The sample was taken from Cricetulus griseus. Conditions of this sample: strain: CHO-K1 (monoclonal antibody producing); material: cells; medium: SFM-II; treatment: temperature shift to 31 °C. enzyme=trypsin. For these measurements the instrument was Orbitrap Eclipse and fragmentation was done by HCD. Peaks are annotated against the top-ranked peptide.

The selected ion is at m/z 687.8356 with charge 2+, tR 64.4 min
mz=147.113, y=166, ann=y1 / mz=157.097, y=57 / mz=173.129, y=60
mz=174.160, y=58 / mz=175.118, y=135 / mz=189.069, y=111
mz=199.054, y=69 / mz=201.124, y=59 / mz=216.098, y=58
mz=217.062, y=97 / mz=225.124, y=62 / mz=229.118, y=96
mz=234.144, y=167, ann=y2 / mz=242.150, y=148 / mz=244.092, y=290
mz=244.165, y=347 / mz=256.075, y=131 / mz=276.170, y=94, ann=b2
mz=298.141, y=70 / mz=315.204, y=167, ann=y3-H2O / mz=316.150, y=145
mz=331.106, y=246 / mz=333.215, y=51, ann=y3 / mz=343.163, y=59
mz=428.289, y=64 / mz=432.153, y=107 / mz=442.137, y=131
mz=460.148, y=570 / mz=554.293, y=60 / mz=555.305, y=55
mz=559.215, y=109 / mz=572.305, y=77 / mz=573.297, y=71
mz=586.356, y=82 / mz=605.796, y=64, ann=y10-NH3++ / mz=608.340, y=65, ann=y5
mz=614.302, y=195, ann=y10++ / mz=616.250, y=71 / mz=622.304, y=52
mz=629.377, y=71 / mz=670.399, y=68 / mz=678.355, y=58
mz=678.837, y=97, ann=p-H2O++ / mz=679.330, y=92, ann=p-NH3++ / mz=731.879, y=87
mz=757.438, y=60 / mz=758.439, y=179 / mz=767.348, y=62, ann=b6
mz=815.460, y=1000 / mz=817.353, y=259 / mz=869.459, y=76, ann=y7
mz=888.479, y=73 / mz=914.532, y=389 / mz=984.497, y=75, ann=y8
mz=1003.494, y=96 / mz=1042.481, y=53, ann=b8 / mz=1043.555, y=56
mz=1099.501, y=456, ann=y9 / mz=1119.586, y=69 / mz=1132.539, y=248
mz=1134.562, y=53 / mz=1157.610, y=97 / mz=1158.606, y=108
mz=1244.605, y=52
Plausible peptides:
1. FKDDNFFQVSK, probability 99%
Modified residues: none
Calculated mass: 1373.6616 Da
Precursor error: -3.6 ppm
Bond coverage: 8 of 10
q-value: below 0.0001
From protein: Riboflavin kinase (Rfk, A0A8C2LZT1)
Organism: Cricetulus griseus
Measured neutral mass: 1373.657 Da
Residues whose order the peaks leave open: N5-F6, F7-Q8